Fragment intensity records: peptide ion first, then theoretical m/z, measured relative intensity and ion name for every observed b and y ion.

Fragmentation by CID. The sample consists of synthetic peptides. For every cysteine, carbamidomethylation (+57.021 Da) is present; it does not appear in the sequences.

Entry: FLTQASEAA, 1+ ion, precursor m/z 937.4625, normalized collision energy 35
490.266 : 3 <b(4)>
561.303 : 14 <b(5)>
576.262 : 6 <y(6)>
648.335 : 8 <b(6)>
677.310 : 10 <y(7)>
777.378 : 57 <b(7)>
848.415 : 100 <b(8)>

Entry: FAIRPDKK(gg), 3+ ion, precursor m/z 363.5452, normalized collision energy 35
219.113 : 12 <b(2)>
244.653 : 1 <b(4)^2>
379.219 : 3 <y(5)^2>
435.761 : 100 <y(6)^2>
471.280 : 50 <y(7)^2>
488.298 : 14 <b(4)>

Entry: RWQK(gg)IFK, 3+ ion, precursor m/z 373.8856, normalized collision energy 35
147.113 : 13 <y(1)>
204.136 : 2 <y(3)^2>
236.127 : 8 <b(3)^2>
294.181 : 60 <y(2)>
325.205 : 7 <y(4)^2>
343.188 : 16 <b(2)>
357.196 : 23 <b(4)^2>
389.235 : 1 <y(5)^2>
407.265 : 35 <y(3)>
413.738 : 8 <b(5)^2>
471.246 : 34 <b(3)>
482.274 : 100 <y(6)^2>
487.272 : 15 <b(6)^2>
649.403 : 12 <y(4)>
713.384 : 4 <b(4)>